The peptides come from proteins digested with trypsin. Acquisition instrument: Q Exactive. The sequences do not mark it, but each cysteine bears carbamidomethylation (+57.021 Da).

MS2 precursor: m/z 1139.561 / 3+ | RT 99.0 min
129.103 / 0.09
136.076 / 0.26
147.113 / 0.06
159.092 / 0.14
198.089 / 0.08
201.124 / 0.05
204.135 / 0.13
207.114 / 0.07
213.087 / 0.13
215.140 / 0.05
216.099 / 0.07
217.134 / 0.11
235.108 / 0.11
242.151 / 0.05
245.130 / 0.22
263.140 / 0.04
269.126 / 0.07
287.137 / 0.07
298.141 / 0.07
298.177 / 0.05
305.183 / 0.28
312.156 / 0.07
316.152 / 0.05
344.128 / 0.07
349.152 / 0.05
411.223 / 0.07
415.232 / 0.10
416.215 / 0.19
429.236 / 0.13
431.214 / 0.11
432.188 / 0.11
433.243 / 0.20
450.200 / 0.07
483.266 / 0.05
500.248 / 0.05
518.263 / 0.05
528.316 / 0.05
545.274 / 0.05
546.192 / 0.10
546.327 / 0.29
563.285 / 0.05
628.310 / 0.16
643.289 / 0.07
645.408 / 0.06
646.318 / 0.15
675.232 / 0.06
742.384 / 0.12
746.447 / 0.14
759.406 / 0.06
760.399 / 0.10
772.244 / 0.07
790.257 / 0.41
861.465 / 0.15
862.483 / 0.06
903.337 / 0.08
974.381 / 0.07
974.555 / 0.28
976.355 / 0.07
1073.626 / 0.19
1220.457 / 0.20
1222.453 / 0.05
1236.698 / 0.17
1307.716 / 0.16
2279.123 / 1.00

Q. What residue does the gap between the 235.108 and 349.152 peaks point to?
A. The separation is 114.044, consistent with asparagine (N) at residue mass 114.043.

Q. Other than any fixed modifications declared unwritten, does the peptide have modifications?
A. No modifications to list.

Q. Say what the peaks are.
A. y1 +K at 147.113 | y2 +G at 204.135 | y3 +T at 305.183 | y4 +Q at 433.243 | y5 +I at 546.327 | y7 +TV at 746.447 | y8 +D at 861.465 | y9 +I at 974.555 | y10 +V at 1073.626 | y11 +Y at 1236.698 | y12 +A at 1307.716 | b2 +YA at 235.108 | b3 +N at 349.152 | b4 +T at 450.200 | b5 +I at 563.285 | y1-H2O at 129.103 | y4-H2O at 415.232 | y4-NH3 at 416.215 | y5-H2O at 528.316 | b4-H2O at 432.188 | b5-H2O at 545.274 | b6-H2O at 646.318 | b7-H2O at 759.406 | a2 at 207.114 | internal-NT-H2O at 198.089 | internal-TV at 201.124 | internal-PD at 213.087 | internal-TI at 215.140 | internal-NT at 216.099 | internal-PF-CO at 217.134 | internal-IQ at 242.151 | internal-PF at 245.130 | internal-YV at 263.140 | internal-ANT-H2O at 269.126 | internal-ANT at 287.137 | internal-DTV-H2O at 298.141 | internal-DTV at 316.152 | internal-PDM at 344.128 | internal-VIDT at 429.236 | internal-PDMSD at 546.192 | internal-PFWPD at 643.289 | internal-PDMSDE at 675.232 | Y immonium at 136.076 | W immonium at 159.092

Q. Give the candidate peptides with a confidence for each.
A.
1. YANTITLPFWPDMSDEDIAYVIDTVIQTGK	99%

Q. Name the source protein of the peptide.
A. DegT/DnrJ/EryC1/StrS aminotransferase family protein (spsC, A0A0B7GWZ4, Treponema phagedenis), residues 354 to 383.

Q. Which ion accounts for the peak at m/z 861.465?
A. m/z: 861.465 | Ion: y8 | Description: the last 8 residues (DTVIQTGK), charge 1+

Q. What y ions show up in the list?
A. y1, y2, y3, y4, y5, y7, y8, y9, y10, y11 and y12.